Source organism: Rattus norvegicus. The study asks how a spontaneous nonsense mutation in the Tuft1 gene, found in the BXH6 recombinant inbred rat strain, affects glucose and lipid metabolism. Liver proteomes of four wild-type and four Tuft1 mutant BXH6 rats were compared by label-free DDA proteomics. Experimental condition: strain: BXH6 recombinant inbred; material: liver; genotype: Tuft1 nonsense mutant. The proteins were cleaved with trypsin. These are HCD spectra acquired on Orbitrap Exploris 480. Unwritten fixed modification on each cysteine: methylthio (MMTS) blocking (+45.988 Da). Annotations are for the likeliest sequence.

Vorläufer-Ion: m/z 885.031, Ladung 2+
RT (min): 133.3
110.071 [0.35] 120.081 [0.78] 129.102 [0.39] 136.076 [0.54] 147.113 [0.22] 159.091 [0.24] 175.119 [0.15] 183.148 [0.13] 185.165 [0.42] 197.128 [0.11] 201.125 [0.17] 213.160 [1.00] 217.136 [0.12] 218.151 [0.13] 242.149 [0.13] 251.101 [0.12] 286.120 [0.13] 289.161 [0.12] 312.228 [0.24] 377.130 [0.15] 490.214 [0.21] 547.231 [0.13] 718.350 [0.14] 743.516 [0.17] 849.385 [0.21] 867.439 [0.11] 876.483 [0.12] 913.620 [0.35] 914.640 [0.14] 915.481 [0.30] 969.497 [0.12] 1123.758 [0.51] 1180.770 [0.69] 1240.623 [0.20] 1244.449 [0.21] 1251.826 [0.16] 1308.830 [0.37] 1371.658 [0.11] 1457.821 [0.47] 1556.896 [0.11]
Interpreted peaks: 147.113 y1 | 218.151 y2 | 743.516 y7 | 913.620 y9 | 1123.758 y11 | 1180.770 y12 | 1251.826 y13 | 1308.830 y14 | 1457.821 y15 | 1556.896 y16 | 213.160 b2 | 312.228 b3 | 129.102 y1-H2O | 201.125 y2-NH3 | 185.165 a2 | 377.130 int(VCGA)
Top candidate: VLVCGAGPIGIVTLLVAK (99%)
Mods: only the fixed ones; Formula: C81H145N19O20S2; Intensity explained: 53%; Species: Rattus norvegicus; Neutral mass: 1768.047 Da